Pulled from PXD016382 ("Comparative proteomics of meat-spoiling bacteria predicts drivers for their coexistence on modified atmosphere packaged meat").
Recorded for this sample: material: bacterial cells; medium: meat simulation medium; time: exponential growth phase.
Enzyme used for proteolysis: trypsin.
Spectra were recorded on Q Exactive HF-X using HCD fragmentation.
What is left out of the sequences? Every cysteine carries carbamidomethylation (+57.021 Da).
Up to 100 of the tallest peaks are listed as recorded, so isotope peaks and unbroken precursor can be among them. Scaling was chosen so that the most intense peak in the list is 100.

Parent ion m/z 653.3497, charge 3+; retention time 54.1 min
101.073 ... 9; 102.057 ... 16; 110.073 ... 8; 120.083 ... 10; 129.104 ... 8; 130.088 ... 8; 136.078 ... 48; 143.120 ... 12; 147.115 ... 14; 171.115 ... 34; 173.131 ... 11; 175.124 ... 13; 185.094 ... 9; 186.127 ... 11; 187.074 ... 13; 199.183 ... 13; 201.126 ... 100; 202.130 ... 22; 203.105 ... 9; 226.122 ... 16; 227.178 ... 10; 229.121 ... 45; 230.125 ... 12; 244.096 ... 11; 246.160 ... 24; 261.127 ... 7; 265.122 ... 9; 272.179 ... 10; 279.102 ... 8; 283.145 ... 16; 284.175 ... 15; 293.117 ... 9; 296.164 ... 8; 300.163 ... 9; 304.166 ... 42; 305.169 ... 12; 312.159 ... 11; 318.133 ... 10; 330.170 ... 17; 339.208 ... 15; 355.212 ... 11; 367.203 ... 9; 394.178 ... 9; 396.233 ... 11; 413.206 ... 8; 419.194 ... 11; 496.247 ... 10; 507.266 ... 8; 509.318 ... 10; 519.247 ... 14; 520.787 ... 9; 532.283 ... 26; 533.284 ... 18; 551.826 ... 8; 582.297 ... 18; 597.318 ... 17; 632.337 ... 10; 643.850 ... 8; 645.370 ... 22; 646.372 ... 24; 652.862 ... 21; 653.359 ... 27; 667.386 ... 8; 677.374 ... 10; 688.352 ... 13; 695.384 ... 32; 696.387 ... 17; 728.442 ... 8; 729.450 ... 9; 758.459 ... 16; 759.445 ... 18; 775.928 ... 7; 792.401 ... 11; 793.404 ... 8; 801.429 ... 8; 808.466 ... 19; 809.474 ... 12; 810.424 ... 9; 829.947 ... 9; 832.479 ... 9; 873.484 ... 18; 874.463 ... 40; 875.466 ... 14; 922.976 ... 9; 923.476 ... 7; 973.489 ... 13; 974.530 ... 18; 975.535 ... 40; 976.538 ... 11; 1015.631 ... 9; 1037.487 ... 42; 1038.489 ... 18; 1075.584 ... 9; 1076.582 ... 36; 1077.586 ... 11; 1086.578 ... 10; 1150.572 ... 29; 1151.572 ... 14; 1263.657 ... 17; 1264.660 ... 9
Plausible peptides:
#1 LGEGPQIIIYDASM(ox)VAHK	very strong, 99%
Molecular formula: C87H140N22O27S
Calculated mass: 1956.9979 Da
Mass error: +15.0 ppm
Matched intensity: 37%
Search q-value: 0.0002
From protein: Peptidase M28 (CKN69_08215, A0A7Z8CZ77)
Neutral mass: 1957.027 Da
Residues the ladder does not order: P5-Q6, Y10-A12, S13-V15
Identified fragments: 136.078: imm Y; 1037.487: y9; 171.115: b2; 695.384: b7; 1150.572: y10; 808.466: b8; 582.297: b6; 1038.489: y9 iso1; 1263.657: y11; 696.387: b7 iso1; 102.057: imm E; 283.145: int(GPQ); 284.175: y2; 339.208: int(PQI); 147.115: y1; 1151.572: y10 iso1; 519.247: y9^2+; 688.352: y6; 973.489: y9-64; 809.474: b8 iso1; 143.120: a2; 244.096: int(GEG); 355.212: y3; 1086.578: y10-64; 677.374: b7-18; 632.337: y11^2+; 1264.660: y11 iso1; 300.163: b3; 810.424: y8-64; 922.976: y17^2+; 101.073: imm Q; 829.947: y15^2+; 110.073: imm H; 728.442: int(PQIIIY); 130.088: y1-17; 801.429: y14^2+; 667.386: a7; 129.104: y1-18; 923.476: y17^2+ iso1